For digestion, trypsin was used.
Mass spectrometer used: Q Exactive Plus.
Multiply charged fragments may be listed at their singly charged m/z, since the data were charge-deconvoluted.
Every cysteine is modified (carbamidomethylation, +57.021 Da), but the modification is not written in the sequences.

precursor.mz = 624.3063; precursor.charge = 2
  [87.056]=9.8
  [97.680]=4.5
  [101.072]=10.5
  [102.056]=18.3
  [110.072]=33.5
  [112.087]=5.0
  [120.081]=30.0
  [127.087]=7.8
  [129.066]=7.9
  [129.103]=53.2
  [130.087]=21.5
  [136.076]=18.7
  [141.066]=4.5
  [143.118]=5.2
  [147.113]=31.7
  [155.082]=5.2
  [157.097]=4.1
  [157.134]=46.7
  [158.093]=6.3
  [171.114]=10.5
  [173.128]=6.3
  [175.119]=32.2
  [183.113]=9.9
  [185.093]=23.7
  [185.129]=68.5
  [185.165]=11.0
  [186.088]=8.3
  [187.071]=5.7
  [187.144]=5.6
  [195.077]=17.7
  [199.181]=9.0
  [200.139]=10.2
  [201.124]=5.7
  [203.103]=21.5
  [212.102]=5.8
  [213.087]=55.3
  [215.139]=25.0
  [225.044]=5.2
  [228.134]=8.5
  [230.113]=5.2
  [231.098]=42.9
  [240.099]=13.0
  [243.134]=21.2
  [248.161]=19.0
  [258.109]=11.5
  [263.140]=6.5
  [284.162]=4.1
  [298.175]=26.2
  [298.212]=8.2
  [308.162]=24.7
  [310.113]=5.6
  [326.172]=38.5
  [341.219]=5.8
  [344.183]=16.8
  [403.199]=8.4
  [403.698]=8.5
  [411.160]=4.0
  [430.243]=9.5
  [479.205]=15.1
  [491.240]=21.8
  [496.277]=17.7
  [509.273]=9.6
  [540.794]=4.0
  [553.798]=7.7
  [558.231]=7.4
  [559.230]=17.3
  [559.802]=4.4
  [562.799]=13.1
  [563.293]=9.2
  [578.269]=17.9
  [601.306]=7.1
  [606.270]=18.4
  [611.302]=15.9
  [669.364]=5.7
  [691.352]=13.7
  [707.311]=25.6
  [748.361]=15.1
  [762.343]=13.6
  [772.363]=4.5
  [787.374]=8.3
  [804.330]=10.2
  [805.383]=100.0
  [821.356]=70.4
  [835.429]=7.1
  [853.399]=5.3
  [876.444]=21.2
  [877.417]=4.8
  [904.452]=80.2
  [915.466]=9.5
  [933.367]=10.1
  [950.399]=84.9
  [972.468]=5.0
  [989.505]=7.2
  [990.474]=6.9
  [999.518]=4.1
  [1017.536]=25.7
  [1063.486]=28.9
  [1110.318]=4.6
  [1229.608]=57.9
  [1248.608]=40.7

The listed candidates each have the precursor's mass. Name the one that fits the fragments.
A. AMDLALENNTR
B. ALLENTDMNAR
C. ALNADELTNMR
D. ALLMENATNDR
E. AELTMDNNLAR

B = ALLENTDMNAR.

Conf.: almost certain
Fragment annotation:
  87.06 imm. N
  102.06 imm. E
  112.09 imm. R-NH3
  157.13 a2
  158.09 y1-NH3
  175.12 y1
  185.13 b2
  298.21 b3
  491.24 y4
  606.27 y5
  707.31 y6
  804.33 y7-NH3
  821.36 y7
  933.37 y8-NH3
  950.40 y8
  1063.49 y9